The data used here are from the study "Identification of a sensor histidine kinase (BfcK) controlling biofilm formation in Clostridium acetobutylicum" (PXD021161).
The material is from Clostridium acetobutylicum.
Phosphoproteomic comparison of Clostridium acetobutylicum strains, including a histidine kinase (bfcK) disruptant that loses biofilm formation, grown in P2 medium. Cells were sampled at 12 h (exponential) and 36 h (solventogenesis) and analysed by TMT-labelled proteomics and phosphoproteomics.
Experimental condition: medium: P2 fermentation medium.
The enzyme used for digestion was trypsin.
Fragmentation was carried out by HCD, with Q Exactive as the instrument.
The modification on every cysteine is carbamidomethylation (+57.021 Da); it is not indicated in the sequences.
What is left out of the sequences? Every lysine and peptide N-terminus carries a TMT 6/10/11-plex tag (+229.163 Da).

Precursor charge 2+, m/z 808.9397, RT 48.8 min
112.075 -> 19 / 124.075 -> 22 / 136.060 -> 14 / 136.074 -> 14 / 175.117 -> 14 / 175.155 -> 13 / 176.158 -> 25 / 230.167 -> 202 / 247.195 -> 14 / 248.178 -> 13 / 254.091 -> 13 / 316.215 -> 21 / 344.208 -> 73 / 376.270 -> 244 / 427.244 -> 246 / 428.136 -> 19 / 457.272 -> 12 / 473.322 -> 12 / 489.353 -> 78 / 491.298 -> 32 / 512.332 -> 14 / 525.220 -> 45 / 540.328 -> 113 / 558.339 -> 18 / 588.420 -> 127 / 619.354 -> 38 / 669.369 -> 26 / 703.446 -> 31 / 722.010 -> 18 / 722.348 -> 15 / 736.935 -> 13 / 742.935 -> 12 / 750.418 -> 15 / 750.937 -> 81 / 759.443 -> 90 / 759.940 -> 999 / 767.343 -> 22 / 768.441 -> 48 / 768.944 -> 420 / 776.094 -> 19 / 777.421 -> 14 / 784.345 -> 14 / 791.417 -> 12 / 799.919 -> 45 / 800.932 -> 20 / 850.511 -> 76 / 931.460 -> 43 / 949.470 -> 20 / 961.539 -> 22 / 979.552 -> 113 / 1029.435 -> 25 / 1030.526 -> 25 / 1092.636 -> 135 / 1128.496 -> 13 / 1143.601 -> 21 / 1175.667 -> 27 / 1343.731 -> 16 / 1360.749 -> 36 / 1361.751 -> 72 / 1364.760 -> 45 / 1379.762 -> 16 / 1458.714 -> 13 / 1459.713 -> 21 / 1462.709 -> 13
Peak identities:
ion	m/z
y1	376.270
y2	489.353
y3	588.420
y4	703.446
y5	850.511
y6	979.552
y7	1092.636
b1	344.208
b2	525.220
b4	767.343
b6	1029.435
b7	1128.496
y6-H2O	961.539
y8-H3PO4	1175.667
b2-H3PO4	427.244
b3-H3PO4	540.328
b4-H3PO4	669.369
b6-H3PO4	931.460
b7-H3PO4	1030.526
b8-H3PO4	1143.601
a1	316.215
parent-H3PO4^2+	759.940
parent-H2O^2+	799.919
intact tag	230.167
Top hit: NT(ph)IEFDVLK
Estimated confidence: 99%
Molecular formula: C65[13C]8H120N13[15N]2O23P
Explained intensity: 67%
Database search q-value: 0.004
Protein match: UPF0297 protein CA_C1679 (CA_C1679, Q97IG2)
Residues: 8-16
Species: Clostridium acetobutylicum
Observed mass: 1615.865 Da
Specificity: one end was not made by the enzyme